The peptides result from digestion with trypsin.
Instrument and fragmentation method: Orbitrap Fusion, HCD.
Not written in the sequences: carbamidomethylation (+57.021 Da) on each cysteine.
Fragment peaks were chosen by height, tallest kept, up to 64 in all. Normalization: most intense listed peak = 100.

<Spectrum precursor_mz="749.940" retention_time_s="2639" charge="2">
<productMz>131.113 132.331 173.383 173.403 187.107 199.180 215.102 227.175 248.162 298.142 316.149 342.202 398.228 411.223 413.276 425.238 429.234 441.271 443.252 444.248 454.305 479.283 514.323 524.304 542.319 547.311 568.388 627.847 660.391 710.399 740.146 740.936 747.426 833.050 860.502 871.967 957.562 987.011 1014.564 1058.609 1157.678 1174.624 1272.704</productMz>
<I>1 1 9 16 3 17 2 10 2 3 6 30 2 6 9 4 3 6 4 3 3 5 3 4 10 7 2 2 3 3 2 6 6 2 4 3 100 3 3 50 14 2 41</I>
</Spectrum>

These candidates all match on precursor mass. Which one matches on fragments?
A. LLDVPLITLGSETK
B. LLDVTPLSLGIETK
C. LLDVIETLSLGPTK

B: LLDVTPLSLGIETK. Looking at matched b and y ions, we get 7 for A, 14 for B and 7 for C.

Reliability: 99%
Annotated peaks: 187.107 int. DV-CO; 199.180 a2; 215.102 int. DV; 227.175 b2; 248.162 y2; 298.142 int. DVT-H2O; 316.149 int. DVT; 342.202 b3; 413.276 a4; 429.234 int. LDVT; 441.271 b4; 479.283 y9++; 514.323 a5; 524.304 b5-H2O; 542.319 b5; 547.311 y5; 627.847 y12-H2O++; 660.391 y6; 740.936 parent-H2O++; 747.426 y7; 860.502 y8; 957.562 y9; 1058.609 y10; 1157.678 y11; 1272.704 y12